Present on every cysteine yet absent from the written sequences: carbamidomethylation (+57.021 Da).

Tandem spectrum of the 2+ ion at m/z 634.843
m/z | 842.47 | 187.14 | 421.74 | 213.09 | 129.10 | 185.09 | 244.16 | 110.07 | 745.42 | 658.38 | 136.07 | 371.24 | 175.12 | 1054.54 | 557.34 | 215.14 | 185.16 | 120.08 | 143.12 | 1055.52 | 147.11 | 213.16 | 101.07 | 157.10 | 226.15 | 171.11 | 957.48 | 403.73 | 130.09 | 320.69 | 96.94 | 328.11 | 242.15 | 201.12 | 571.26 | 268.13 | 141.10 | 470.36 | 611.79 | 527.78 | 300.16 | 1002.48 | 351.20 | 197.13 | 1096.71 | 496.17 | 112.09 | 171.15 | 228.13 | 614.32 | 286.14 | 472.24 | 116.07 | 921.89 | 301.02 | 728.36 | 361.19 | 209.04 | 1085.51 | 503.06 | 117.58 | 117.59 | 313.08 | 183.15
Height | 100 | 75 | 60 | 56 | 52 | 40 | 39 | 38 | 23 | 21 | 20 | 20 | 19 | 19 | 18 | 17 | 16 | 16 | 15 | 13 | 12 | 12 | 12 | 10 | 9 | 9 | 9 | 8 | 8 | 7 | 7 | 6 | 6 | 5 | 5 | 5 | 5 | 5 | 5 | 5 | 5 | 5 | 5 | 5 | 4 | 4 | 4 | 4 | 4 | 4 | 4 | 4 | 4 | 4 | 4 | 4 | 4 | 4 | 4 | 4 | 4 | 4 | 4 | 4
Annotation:
ion	m/z
y1 +R	175.12
y3 +PV	371.24
y5 +SV	557.34
y6 +T	658.38
y7 +S	745.42
y8 +P	842.47
y8²⁺	421.74
y10 +PD	1054.54
y10²⁺	527.78
b2 +TL	215.14
y6-H2O²⁺	320.69
b2-H2O	197.13
a2	187.14
PS-CO internal	157.10
PS internal	185.09
PD internal	213.09
PST-H2O internal	268.13
PST internal	286.14
PSTSV internal	472.24
immonium R-NH3	112.09
What it could be: {"TLPDPSTSVPVR": "almost certain"}
Modified residues: none; Monoisotopic mass: 1267.6772 Da; Bonds covered: 7 of 11; Protein match: Phosphodiesterase/alkaline phosphatase D (NITMOv2_0926, A0A0K2G8U6); Organism: Nitrospira moscoviensis; Measured neutral mass: 1267.671 Da

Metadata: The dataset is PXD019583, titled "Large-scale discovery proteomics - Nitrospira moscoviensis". Species sampled: Nitrospira moscoviensis. Sample details: run type: fraction series; strain: M-1; genome: NZ_CP011801.1; material: cells; medium: NOB mineral salts medium with nitrite; setting: membrane bioreactor, steady state; extract: soluble protein fraction, high pH reversed-phase fractionated; fraction: high pH fraction 4. For digestion, trypsin was used. The experiment used Q Exactive as its mass spectrometer.